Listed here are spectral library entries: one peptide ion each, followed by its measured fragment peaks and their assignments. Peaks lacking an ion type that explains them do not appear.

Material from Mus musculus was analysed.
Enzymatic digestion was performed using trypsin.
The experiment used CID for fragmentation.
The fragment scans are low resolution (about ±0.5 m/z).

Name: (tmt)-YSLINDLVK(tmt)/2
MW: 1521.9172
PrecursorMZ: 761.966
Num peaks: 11
376.3 887 y1
475.4 334 y2
588.5 930 y3
593.2 251 b3
706.2 252 b4
753.0 999 p-H2O++
803.3 167 b5-NH3
817.2 320 y5
930.2 191 y6
935.3 777 b6
1147.5 263 b8
Assignment confidence: 0.99

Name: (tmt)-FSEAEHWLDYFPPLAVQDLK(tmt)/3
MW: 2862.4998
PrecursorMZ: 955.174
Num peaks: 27
489.2 44 y2
558.9 81 b7++
604.3 23 y3
605.5 635 y9++
615.4 86 b8++
672.7 183 b9++
679.0 43 y10++
732.2 45 y4
754.5 518 b10++
793.2 22 b5
818.9 31 b11-H2O++
828.1 999 b11++
831.3 70 y5
832.4 33 y5 isotope
876.4 110 b12++
902.4 51 y6
981.8 58 b14++
1017.1 111 b15++
1066.8 83 b16++
1112.4 83 y8
1113.4 42 y8 isotope
1209.5 490 y9
1210.7 473 y9 isotope
1244.9 28 b19++
1356.5 68 y10
1357.6 50 y10 isotope
1654.4 130 b11
Assignment confidence: 0.99